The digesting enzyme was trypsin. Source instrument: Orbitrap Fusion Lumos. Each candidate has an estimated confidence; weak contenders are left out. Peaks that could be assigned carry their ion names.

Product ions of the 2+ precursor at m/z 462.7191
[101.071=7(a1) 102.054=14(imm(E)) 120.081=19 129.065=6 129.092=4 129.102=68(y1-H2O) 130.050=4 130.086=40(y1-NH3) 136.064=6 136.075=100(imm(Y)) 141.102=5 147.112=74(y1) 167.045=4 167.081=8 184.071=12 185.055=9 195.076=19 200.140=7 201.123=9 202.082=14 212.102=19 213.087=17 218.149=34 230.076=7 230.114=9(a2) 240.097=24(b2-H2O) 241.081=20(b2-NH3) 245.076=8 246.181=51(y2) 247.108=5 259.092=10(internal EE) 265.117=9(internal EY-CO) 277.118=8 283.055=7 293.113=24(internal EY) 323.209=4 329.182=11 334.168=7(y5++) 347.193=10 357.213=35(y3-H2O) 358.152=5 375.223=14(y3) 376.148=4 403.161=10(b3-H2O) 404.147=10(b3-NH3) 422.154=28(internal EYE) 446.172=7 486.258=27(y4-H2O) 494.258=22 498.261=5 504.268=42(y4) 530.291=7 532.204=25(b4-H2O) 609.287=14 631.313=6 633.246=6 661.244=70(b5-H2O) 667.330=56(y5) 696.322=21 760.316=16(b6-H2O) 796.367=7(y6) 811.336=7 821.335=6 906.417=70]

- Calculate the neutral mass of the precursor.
  Using (m/z − 1.00728) × 2, the mass is 923.424 Da.

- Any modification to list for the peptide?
  None to report.

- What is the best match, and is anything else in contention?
  QEYEEVK (prob. 99%)

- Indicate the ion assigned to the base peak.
  Peak at m/z 136.075, assigned imm(Y): the immonium ion of tyrosine.

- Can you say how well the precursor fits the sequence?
  0.0 ppm, based on a calculated m/z of 462.7191.

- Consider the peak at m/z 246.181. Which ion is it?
  m/z 246.181 represents y2, namely the last 2 residues (VK), charge 1+.